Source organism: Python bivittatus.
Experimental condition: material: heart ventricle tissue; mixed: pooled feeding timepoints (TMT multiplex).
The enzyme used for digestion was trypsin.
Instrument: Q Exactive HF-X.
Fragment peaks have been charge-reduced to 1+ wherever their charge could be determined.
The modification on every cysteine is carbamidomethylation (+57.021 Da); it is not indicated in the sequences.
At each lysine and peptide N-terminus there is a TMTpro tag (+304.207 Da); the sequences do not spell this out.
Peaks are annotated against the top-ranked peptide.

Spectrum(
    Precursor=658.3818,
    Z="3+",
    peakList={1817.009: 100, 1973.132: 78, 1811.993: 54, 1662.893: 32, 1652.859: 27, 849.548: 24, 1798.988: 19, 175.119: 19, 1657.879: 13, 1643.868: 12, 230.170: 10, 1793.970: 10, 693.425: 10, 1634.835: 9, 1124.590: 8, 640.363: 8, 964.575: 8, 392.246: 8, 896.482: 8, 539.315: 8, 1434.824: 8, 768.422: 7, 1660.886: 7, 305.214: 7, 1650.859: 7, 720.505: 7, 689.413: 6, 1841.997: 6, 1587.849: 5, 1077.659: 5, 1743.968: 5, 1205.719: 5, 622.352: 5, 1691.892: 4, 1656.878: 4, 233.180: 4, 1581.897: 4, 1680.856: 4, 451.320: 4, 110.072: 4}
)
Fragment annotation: 175.119 y1, 305.214 tag ion, 392.246 b1, 539.315 b2, 622.352 b3-H2O, 640.363 b3, 720.505 y3, 768.422 b4, 849.548 y4, 896.482 b5, 964.575 y5, 1077.659 y6, 1124.590 b7, 1205.719 y7, 1434.824 y9, 1581.897 y10, 1973.132 precursor
First choice: SFTQQIDELKR, high
Explained intensity: 38%
Bonds covered: 9 of 10
Source protein: Myosin heavy chain, cardiac muscle isoform isoform X3 (LOC103050634, A0A9F2QWV4)
Protein positions: 1397-1407
Taxon: Python bivittatus
Precursor neutral mass: 1972.124 Da
Termini: one end was not made by the enzyme